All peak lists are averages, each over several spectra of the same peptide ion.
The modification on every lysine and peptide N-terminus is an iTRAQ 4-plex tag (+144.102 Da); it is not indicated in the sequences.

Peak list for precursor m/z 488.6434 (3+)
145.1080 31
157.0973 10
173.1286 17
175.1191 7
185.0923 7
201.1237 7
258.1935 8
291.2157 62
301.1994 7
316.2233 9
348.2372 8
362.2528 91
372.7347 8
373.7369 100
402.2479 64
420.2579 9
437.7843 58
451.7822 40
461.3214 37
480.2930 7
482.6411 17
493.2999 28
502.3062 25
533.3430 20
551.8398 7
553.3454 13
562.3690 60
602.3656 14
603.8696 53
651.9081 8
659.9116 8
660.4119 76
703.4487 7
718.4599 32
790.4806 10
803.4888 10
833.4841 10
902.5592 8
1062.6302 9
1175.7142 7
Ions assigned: y1+ at 291.2157; y2+ at 362.2528; y3+ at 461.3214; y4+ at 562.3690; y6+ at 718.4599; y7+ at 833.4841; y8++ at 553.3454; y9++ at 603.8696; b1+ at 258.1935; b3++ at 316.2233; b4++ at 373.7369; b5+ at 803.4888; b5++ at 402.2479; b6+ at 902.5592; b6++ at 451.7822; b7++ at 502.3062; b8++ at 551.8398; b7-H2O++ at 493.2999; parent-H2O+++ at 482.6411; GV internal at 157.0973; VT-CO internal at 173.1286; VT internal at 201.1237; cleaved tag at 145.1080
Proposed peptides:
* ITKDGVTVAK | 0.99
PTMs: only the fixed ones
Chemical formula: C57[13C]9H118N15[15N]3O18
Theoretical neutral mass: 1462.9084 Da
Share of listed intensity explained: 73%
Bond coverage: 9 of 9
Order not fixed by the main ion series: none

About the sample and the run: Taxonomy: Plasmodium falciparum. Peptides were fragmented with HCD.